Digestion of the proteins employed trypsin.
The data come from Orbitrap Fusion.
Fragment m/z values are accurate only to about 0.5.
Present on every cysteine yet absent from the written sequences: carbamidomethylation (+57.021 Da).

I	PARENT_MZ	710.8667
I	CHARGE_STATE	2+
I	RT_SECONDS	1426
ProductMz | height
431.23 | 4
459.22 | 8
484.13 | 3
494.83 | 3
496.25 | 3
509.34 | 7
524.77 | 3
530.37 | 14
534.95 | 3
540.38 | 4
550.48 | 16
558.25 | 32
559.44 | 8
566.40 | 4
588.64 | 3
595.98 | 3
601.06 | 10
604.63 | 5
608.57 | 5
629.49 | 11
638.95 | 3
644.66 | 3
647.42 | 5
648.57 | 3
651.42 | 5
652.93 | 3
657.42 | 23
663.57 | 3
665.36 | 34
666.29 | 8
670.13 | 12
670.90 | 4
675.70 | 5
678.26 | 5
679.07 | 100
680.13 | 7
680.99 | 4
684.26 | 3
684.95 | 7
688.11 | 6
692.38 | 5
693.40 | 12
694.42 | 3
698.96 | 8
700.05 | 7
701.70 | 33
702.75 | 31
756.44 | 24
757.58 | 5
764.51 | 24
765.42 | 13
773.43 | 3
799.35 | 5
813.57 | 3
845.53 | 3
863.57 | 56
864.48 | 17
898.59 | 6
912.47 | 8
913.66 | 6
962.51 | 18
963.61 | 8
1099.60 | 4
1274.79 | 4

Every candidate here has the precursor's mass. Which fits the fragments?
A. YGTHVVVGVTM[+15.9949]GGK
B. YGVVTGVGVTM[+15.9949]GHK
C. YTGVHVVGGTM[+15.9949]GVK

Answer: A

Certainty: very strong, 99%
Fragment ions: y9 (863.57); y7 (665.36); prec-H2O^2+ (701.70); b5 (558.25); y8 (764.51); b7 (756.44); b6 (657.42); y10 (962.51); y9 iso1 (864.48); y11^2+ (550.48); a5 (530.37); y8 iso1 (765.42); y13^2+ or a6 (629.49); y12^2+ (601.06); b9 (912.47); b4 (459.22); b5 iso1 (559.44); y7 iso1 (666.29); y10 iso1 (963.61); y5 (509.34); b9 iso1 (913.66); y7-H2O (647.42); b7 iso1 (757.58); y11 (1099.60); b5-H2O (540.38); b13 (1274.79); a4 (431.23); y9-H2O (845.53); b8 (813.57)